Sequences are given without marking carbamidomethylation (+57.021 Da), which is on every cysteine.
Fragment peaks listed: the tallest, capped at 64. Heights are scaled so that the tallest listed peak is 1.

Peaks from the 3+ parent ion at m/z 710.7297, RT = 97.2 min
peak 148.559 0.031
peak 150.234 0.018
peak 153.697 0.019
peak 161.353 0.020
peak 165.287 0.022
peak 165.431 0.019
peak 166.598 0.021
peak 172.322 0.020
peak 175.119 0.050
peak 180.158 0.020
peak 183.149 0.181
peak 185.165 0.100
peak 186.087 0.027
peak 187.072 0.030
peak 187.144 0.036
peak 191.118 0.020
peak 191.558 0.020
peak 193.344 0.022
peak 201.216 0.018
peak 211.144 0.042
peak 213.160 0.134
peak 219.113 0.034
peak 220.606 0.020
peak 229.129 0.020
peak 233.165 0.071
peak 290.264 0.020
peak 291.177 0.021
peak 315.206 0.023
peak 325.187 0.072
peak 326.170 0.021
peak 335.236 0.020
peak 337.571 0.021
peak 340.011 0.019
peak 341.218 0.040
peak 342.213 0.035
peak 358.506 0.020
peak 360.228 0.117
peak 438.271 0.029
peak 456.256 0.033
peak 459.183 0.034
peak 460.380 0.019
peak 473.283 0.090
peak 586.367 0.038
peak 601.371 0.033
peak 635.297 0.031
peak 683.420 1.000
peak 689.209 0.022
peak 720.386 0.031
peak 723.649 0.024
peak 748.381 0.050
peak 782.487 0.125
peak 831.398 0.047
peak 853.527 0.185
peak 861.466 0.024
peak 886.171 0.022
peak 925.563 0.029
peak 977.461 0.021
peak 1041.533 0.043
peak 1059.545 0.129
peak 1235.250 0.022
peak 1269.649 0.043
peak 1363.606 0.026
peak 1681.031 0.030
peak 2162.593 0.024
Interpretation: VLFLQGGGTGEFAAVPLNLAR
Certainty: firm, 99%
Precursor error: +1.9 ppm | Intensity explained: 71% | Backbone bonds with an ion: 10 of 20 | Stretches of unproven order: V1-L2, L4-Q5, G6-E11, F12-A13, N18-A20
Ions assigned:
peak 148.559 0.031 <?>
peak 150.234 0.018 <?>
peak 153.697 0.019 <?>
peak 161.353 0.020 <?>
peak 165.287 0.022 <?>
peak 165.431 0.019 <?>
peak 166.598 0.021 <?>
peak 172.322 0.020 <?>
peak 175.119 0.050 <y1>
peak 180.158 0.020 <?>
peak 183.149 0.181 <PL-CO internal>
peak 185.165 0.100 <a2>
peak 186.087 0.027 <QG internal>
peak 187.072 0.030 <GE internal>
peak 187.144 0.036 <?>
peak 191.118 0.020 <FA-CO internal>
peak 191.558 0.020 <?>
peak 193.344 0.022 <?>
peak 201.216 0.018 <?>
peak 211.144 0.042 <PL internal>
peak 213.160 0.134 <b2>
peak 219.113 0.034 <FA internal>
peak 220.606 0.020 <?>
peak 229.129 0.020 <y2-NH3>
peak 233.165 0.071 <?>
peak 290.264 0.020 <?>
peak 291.177 0.021 <?>
peak 315.206 0.023 <?>
peak 325.187 0.072 <PLN internal>
peak 326.170 0.021 <?>
peak 335.236 0.020 <?>
peak 337.571 0.021 <?>
peak 340.011 0.019 <?>
peak 341.218 0.040 <LNL internal>
peak 342.213 0.035 <y6(2+)>
peak 358.506 0.020 <?>
peak 360.228 0.117 <b3>
peak 438.271 0.029 <PLNL internal>
peak 456.256 0.033 <y4-NH3>
peak 459.183 0.034 <?>
peak 460.380 0.019 <?>
peak 473.283 0.090 <y4>
peak 586.367 0.038 <y5>
peak 601.371 0.033 <b5>
peak 635.297 0.031 <?>
peak 683.420 1.000 <y6>
peak 689.209 0.022 <?>
peak 720.386 0.031 <?>
peak 723.649 0.024 <?>
peak 748.381 0.050 <?>
peak 782.487 0.125 <y7>
peak 831.398 0.047 <?>
peak 853.527 0.185 <y8>
peak 861.466 0.024 <?>
peak 886.171 0.022 <?>
peak 925.563 0.029 <?>
peak 977.461 0.021 <?>
peak 1041.533 0.043 <b11-H2O>
peak 1059.545 0.129 <b11>
peak 1235.250 0.022 <?>
peak 1269.649 0.043 <?>
peak 1363.606 0.026 <?>
peak 1681.031 0.030 <?>
peak 2162.593 0.024 <?>

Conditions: enzyme=trypsin. Which instrument? Q Exactive.